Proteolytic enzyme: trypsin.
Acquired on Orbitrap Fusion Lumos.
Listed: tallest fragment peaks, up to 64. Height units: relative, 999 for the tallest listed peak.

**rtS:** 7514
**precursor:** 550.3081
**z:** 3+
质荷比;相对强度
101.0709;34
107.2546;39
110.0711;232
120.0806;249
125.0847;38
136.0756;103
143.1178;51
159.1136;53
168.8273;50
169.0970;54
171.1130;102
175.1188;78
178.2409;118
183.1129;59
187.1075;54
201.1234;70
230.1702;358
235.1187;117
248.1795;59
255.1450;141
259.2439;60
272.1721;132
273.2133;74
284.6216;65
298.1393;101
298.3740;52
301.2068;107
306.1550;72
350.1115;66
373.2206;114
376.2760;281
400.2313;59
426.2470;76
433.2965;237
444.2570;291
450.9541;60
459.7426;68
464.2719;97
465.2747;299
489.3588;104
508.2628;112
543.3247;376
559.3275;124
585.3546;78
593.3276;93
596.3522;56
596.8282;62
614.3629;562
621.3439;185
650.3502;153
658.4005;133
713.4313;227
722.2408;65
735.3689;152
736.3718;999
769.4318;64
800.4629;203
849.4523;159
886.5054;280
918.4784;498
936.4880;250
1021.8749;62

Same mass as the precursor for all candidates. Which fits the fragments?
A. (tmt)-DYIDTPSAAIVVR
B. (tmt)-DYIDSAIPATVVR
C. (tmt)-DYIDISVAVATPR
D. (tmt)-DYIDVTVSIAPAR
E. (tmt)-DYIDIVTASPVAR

C, peptide (tmt)-DYIDISVAVATPR.

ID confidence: 99%
Interpreted peaks:
- immonium Y, 136.0756
- int(VA-CO), 143.1178
- int(SV-CO), 159.1136
- int(SV-H2O), 169.0970
- int(VA), 171.1130
- y1, 175.1188
- int(IS-H2O), 183.1129
- int(SV), 187.1075
- int(IS), 201.1234
- cleaved tag, 230.1702
- y2-NH3, 255.1450
- y2, 272.1721
- y3, 373.2206
- y4-H2O, 426.2470
- y4, 444.2570
- b2, 508.2628
- y5, 543.3247
- y6-H2O, 596.3522
- y6, 614.3629
- b3, 621.3439
- y7, 713.4313
- b4, 736.3718
- y8, 800.4629
- b5, 849.4523
- b6-H2O, 918.4784
- b6, 936.4880